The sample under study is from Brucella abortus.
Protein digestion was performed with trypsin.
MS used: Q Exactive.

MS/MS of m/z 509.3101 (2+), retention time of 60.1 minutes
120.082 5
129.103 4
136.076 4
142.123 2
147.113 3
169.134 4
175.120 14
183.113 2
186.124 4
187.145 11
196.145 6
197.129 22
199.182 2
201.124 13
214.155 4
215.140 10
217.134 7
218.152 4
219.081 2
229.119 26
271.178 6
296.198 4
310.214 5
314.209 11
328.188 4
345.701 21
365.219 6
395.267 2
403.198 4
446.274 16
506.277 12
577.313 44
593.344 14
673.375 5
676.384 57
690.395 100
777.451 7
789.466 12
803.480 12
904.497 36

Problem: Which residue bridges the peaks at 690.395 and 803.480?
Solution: Here the gap is 113.085, a match for leucine or isoleucine (L/I) with its residue mass of 113.084.

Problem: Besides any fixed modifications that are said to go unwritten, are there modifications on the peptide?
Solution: Nope.

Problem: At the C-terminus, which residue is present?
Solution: Arginine (R)

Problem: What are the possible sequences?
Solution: LTIPFSAIR (0.99)

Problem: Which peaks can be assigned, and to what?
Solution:
* 175.120 = y(1) +R
* 446.274 = y(4) +SAI
* 593.344 = y(5) +F
* 690.395 = y(6) +P
* 345.701 = y(6) 2+
* 803.480 = y(7) +I
* 215.140 = b(2) +LT
* 271.178 = y(2)-NH3
* 673.375 = y(6)-NH3
* 197.129 = b(2)-H2O
* 310.214 = b(3)-H2O
* 187.145 = a(2)
* 403.198 = internal PFSA
* 120.082 = immonium F

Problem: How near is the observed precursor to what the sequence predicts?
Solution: The calculated m/z is 509.3082, so the error is +3.7 ppm.

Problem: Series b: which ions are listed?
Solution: b2.

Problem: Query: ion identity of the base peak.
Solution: Ion: y(6). m/z: 690.395. Corresponds to the last 6 residues (PFSAIR), charge 1+.

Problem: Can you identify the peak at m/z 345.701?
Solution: m/z 345.701 = y(6) 2+; the last 6 residues (PFSAIR), charge 2+.